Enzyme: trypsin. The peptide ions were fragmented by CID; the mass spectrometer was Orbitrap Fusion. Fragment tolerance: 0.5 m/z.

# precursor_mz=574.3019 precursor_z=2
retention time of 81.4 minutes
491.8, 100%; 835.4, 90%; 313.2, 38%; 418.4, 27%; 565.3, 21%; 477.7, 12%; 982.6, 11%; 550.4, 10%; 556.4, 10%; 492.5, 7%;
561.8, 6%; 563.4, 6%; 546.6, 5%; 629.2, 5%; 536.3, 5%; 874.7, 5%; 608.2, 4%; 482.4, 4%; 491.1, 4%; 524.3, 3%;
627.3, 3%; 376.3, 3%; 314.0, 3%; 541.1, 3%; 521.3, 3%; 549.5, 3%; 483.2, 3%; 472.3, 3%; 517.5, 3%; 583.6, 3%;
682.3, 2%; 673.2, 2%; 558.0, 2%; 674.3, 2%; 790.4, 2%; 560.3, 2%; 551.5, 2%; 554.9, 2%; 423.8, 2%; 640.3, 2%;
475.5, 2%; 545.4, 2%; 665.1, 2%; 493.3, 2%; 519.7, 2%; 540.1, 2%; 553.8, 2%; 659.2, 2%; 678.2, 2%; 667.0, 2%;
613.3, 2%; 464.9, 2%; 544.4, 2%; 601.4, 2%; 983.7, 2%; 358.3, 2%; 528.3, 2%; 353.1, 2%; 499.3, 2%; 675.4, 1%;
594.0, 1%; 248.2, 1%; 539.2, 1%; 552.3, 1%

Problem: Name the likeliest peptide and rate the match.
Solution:
1) (tmt)-QYSGK(ac)FF (99%)

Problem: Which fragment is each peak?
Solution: y2 313.2, b5++ 418.4, b6++ 491.8, b2 521.3, precursor-H2O++ 565.3, b3 608.2, y5 627.3, y6 790.4, b5 835.4, b6 982.6, b6 M+1 983.7

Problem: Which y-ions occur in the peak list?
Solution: y2, y5 and y6.